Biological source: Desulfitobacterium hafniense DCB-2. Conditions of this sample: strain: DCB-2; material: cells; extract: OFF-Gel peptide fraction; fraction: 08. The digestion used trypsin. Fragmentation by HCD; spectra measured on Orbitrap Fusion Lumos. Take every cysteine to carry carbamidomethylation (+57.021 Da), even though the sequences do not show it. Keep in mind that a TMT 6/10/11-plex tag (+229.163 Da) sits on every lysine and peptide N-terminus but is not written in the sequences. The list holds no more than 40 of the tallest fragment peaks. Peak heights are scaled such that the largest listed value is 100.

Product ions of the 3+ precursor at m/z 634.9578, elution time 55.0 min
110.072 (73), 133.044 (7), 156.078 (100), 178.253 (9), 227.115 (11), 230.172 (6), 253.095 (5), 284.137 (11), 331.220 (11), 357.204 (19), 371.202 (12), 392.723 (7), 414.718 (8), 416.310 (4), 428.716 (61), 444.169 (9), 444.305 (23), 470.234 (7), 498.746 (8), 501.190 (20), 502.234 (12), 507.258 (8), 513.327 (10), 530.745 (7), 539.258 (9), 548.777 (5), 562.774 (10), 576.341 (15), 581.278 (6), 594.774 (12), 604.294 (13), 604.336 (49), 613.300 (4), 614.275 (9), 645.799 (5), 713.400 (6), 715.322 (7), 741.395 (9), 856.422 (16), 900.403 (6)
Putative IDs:
1) TLCHDM[Oxidation]GQTLGCGAH | 99%
Modified residues: oxidation on M6
Elemental formula: C73[13C]4H124N23[15N]O26S3
Theoretical neutral mass: 1901.8385 Da
Precursor error: +6.8 ppm
Matched intensity: 80%
Bonds covered: 14 of 14
Species: Desulfitobacterium hafniense
Precursor neutral mass: 1901.852 Da
Peptide ends: one end was not made by the enzyme
Order not fixed by the main ion series: none
Fragment annotation: 110.07 is Imm-H; 133.04 is Imm-C(cam); 156.08 is y1; 227.12 is y2; 230.17 is cleaved tag; 253.10 is int(HD); 284.14 is y3; 331.22 is b1; 371.20 is b4²⁺; 416.31 is a2; 428.72 is b5²⁺; 444.17 is y4; 444.31 is b2; 501.19 is y5; 502.23 is b6²⁺; 530.75 is b7²⁺; 576.34 is a3; 594.77 is b8²⁺; 604.34 is b3; 614.28 is y6; 713.40 is a4; 715.32 is y7; 741.40 is b4; 856.42 is b5; 900.40 is y9